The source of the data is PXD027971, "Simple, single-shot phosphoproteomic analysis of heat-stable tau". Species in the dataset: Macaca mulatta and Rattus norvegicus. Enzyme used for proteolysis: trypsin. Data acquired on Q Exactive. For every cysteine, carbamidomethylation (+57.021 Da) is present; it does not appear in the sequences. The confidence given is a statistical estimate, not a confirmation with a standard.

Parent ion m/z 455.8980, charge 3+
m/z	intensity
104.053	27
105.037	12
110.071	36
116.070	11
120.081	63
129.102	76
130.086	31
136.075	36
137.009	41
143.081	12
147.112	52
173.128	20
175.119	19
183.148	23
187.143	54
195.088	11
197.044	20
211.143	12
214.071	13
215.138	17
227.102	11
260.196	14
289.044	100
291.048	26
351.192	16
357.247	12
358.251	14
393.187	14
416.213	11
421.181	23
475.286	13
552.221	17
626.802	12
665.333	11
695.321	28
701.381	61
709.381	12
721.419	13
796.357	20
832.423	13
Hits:
1) LPEGHMPEGASLK (prob. 99%)
Modified residues: none
Theoretical neutral mass: 1364.6758 Da
Precursor mass error: -2.7 ppm
Share of listed intensity explained: 41%
Cleavages seen: 7 of 12
Protein: AHNAK nucleoprotein 2 (AHNAK2, A0A5F7ZVU6)
Taxon: Macaca mulatta
Measured neutral mass: 1364.672 Da
Peak assignments:
mz,ion
129.102,y1-H2O
701.381,y7
147.112,y1
110.071,H immonium
130.086,y1-NH3
104.053,M immonium
421.181,int PEGH
183.148,a2
552.221,int PEGHM
351.192,y7++
260.196,y2
475.286,y5
832.423,y8
626.802,y12++
211.143,b2